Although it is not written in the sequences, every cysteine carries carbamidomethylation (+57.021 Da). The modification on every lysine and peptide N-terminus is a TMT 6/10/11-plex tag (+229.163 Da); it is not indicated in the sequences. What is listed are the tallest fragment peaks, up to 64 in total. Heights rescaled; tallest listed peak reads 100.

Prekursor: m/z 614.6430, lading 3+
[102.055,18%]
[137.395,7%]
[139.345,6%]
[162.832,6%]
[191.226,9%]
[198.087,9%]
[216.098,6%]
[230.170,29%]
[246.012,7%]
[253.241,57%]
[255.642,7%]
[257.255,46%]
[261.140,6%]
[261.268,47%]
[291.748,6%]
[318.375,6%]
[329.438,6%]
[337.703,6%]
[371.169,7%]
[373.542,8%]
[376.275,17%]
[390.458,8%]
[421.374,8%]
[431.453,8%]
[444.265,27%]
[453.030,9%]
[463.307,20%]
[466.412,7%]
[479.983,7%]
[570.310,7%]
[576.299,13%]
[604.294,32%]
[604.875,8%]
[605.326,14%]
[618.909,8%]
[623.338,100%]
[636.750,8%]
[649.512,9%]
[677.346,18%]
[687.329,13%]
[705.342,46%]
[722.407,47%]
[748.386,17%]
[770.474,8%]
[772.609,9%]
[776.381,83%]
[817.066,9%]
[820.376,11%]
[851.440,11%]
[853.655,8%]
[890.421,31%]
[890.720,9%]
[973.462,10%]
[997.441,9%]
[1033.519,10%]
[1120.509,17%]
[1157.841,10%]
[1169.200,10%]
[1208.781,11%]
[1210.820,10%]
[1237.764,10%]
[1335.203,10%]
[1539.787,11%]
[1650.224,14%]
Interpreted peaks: 376.275 y1 | 463.307 y2 | 623.338 y3 | 722.407 y4 | 851.440 y5 | 444.265 b2 | 604.294 b3 | 705.342 b4 | 776.381 b5 | 890.421 b6 | 1120.509 b8 | 605.326 y3-H2O | 687.329 b4-H2O | 973.462 b7-H2O | 576.299 a3 | 677.346 a4 | 748.386 a5 | 198.087 internal-NT-H2O | 216.098 internal-NT | 102.055 E immonium | 230.170 intact tag
Top hit: VDCTANTEVCSK (99%)
Elemental formula: C69[13C]8H130N18[15N]2O27S2; Share of listed intensity explained: 55%; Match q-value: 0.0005; Species: Mytilus galloprovincialis; Order not shown by the fragments: V1-D2

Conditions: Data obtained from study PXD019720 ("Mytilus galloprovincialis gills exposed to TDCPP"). Organism of origin: Mytilus galloprovincialis. Experimental condition: run type: fraction series; material: gills; mixed conditions: control, solvent control (acetone) and TDCPP 10 µg/L at 7 and 28 days; extract: high pH reversed-phase peptide fraction; fraction: fraction 3. Enzyme: trypsin. The instrument used was LTQ Orbitrap Elite.